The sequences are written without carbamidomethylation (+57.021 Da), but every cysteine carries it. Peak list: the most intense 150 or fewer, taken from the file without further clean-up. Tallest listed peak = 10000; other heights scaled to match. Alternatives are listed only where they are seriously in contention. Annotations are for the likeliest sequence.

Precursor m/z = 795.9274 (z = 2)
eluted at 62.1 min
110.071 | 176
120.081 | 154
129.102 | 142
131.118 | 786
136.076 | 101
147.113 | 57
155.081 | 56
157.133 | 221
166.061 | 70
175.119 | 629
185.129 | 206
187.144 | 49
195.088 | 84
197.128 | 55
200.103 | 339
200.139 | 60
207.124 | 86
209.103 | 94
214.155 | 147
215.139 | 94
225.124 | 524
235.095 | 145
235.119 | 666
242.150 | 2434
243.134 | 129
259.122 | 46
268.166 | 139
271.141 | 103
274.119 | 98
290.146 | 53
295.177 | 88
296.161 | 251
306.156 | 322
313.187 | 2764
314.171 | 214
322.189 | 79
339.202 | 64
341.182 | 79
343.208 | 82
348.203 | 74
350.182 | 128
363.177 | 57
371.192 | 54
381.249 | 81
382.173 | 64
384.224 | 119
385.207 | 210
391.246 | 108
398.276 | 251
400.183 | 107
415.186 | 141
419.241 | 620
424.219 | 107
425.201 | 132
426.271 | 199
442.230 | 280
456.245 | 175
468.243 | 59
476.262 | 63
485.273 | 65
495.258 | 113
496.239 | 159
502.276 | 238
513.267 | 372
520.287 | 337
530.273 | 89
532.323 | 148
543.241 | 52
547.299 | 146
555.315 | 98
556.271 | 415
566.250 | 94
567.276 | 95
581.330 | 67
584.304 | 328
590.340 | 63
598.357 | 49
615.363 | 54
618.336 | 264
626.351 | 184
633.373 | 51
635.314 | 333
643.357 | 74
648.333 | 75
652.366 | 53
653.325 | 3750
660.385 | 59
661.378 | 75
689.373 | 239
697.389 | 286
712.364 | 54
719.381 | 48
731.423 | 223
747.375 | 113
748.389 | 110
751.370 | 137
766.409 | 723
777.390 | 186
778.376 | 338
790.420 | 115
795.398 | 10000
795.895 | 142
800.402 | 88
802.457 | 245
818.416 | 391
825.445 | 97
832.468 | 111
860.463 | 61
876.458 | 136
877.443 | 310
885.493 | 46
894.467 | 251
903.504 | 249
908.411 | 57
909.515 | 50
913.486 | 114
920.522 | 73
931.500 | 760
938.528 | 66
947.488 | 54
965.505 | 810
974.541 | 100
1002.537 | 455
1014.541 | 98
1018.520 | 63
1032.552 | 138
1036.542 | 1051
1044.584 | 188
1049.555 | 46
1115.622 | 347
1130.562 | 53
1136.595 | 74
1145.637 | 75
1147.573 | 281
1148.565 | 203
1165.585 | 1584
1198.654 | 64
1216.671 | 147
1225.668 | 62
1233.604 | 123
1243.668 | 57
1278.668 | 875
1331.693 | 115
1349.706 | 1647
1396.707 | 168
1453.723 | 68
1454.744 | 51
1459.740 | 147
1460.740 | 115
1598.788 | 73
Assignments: y2 = 235.095; y5 = 556.271; y6 = 653.325; y7 = 766.409; y8 = 894.467; y9 = 965.505; y10 = 1036.542; y11 = 1165.585; y12 = 1278.668; y13 = 1349.706; b2 = 242.150; b3 = 313.187; b4 = 426.271; b5 = 555.315; b6 = 626.351; b7 = 697.389; b8 = 825.445; b9 = 938.528; b12 = 1243.668; y6-H2O = 635.314; y8-H2O = 876.458; y8-NH3 = 877.443; y9-H2O = 947.488; y11-H2O = 1147.573; y13-H2O = 1331.693; b2-NH3 = 225.124; b3-H2O = 295.177; b3-NH3 = 296.161; b9-H2O = 920.522; b12-H2O = 1225.668; a2 = 214.155; a4 = 398.276; a6 = 598.357; internal AI-CO = 157.133; internal AI = 185.129; internal LT-CO = 187.144; internal LT-H2O = 197.128; internal QA = 200.103; internal PH-CO = 207.124; internal HA = 209.103; internal LT = 215.139; internal PH = 235.119; internal IE = 243.134; internal AAQ = 271.141; internal PHA = 306.156; internal AIE = 314.171; internal HAL = 322.189; internal QLP = 339.202; internal LPH = 348.203; internal AAQL = 384.224; internal AIEA = 385.207; internal EAAQ = 400.183; internal LPHA = 419.241; internal QAIE = 442.230; internal QLPH = 476.262; internal PHALT = 520.287; immonium H = 110.071
Candidate: IQAIEAAQLPHALTD 99%
Modified residues: none
Monoisotopic mass: 1589.8413 Da
Precursor error: -0.7 ppm
Bond coverage: 11 of 14
Neutral mass: 1589.840 Da

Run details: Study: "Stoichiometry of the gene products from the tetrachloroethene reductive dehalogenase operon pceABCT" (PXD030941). The peptides come from proteins digested with trypsin. Source instrument: Orbitrap Exploris 480.